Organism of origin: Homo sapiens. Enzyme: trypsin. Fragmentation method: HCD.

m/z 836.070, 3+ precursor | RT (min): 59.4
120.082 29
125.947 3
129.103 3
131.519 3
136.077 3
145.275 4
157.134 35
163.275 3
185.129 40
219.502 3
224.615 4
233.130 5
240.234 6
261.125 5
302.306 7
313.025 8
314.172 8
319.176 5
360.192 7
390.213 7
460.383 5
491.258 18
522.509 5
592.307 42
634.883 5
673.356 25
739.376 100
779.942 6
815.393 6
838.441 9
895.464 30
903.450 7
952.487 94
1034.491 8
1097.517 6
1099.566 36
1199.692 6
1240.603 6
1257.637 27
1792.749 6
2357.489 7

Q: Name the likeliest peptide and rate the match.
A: {"ALEPYVTEM[Oxidation]AQGTFGGVFTTAGSR": 0.99}

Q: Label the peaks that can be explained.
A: imm. F (120.082), imm. Y (136.077), a(2) (157.134), b(2) (185.129), int. PY-CO (233.130), int. PY (261.125), b(3) (314.172), y(3) (319.176), int. PYV (360.192), y(4) (390.213), y(5) (491.258), y(6) (592.307), b(6) (673.356), y(7) (739.376), y(8) (838.441), y(9) (895.464), b(8) (903.450), y(10) (952.487), y(11) (1099.566), y(13)-NH3 (1240.603), y(13) (1257.637)

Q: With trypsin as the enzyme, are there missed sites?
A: It has none.

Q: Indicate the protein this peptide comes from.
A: Transcription factor Dp family member 3 (TFDP3, Q5H9I0), residues 324 to 347.

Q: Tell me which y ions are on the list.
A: y3, y4, y5, y6, y7, y8, y9, y10, y11 and y13.

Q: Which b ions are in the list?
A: b2, b3, b6 and b8.